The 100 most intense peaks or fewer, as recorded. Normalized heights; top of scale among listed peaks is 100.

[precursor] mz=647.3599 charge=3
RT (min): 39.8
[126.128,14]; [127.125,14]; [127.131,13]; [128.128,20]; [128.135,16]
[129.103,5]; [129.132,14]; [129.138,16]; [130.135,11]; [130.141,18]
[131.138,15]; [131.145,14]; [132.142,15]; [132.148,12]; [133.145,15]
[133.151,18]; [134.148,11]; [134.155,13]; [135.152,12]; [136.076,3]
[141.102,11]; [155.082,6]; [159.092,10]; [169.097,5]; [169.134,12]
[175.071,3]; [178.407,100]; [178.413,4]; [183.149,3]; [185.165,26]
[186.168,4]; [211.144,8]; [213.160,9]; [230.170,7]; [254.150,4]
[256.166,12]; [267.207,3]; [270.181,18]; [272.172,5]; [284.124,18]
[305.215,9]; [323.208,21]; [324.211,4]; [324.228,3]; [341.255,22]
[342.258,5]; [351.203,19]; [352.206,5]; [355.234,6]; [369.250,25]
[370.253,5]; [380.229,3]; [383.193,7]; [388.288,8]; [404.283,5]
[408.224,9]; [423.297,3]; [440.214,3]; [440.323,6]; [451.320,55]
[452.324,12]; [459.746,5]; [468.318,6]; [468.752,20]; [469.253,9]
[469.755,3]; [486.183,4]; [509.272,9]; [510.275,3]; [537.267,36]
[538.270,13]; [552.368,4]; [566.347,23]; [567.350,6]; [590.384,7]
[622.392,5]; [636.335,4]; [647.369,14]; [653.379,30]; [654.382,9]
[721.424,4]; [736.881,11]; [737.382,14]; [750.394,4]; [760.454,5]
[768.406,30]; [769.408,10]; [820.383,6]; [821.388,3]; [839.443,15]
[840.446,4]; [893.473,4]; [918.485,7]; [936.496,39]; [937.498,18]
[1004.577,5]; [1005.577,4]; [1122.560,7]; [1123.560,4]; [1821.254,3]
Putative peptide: LVGVVPGPVGEPADSDK[+304.2071] - confident, 99%
Calculated mass: 1939.0587 Da; Precursor error: -0.4 ppm; Bond coverage: 12 of 16; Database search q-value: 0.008; From protein: Probable cysteine--tRNA ligase, mitochondrial (CARS2, Q9HA77); Location: 207-223; Observed mass: 1939.058 Da; Order not fixed by the main ion series: L1-V2, P6-G7, P8-V9, G10-E11
Labelled peaks: 126.13 = reporter ion, 127.13 = reporter ion, 127.13 = reporter ion, 128.13 = reporter ion, 128.14 = reporter ion, 129.13 = reporter ion, 129.14 = reporter ion, 130.14 = reporter ion, 130.14 = reporter ion, 131.14 = reporter ion, 131.15 = reporter ion, 132.14 = reporter ion, 132.15 = reporter ion, 133.15 = reporter ion, 133.15 = reporter ion, 134.15 = reporter ion, 134.16 = reporter ion, 135.15 = reporter ion, 185.17 = a2, 186.17 = a2 isotope, 213.16 = b2, 254.15 = int. VPG, 256.17 = int. VGV, 270.18 = b3, 284.12 = int. GEP, 305.22 = cleaved tag, 341.26 = a4, 342.26 = a4 isotope, 351.20 = int. VPGP, 352.21 = int. VPGP isotope, 355.23 = int. VGVV, 369.25 = b4, 370.25 = b4 isotope, 383.19 = int. PVGE, 408.22 = int. PGPVG, 440.32 = a5, 451.32 = y1, 452.32 = y1 isotope, 459.75 = y6-H2O(2+), 468.32 = b5, 468.75 = y6(2+), 469.25 = y6(2+) isotope, 469.76 = y6(2+) 2nd isotope, 486.18 = int. PADSD, 537.27 = int. PGPVGE, 538.27 = int. PGPVGE isotope, 566.35 = y2, 567.35 = y2 isotope, 622.39 = b7, 653.38 = y3, 654.38 = y3 isotope, 736.88 = y12(2+), 737.38 = y12(2+) isotope, 750.39 = y4-H2O, 768.41 = y4, 769.41 = y4 isotope, 839.44 = y5, 840.45 = y5 isotope, 918.49 = y6-H2O, 936.50 = y6, 937.50 = y6 isotope, 1004.58 = b11, 1005.58 = b11 isotope, 1122.56 = y8, 1123.56 = y8 isotope

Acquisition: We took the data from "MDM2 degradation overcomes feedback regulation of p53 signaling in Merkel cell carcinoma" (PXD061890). Species sampled: Homo sapiens. Cleavage enzyme: trypsin. Instrument used: Orbitrap Fusion Lumos. Fragmentation used: HCD.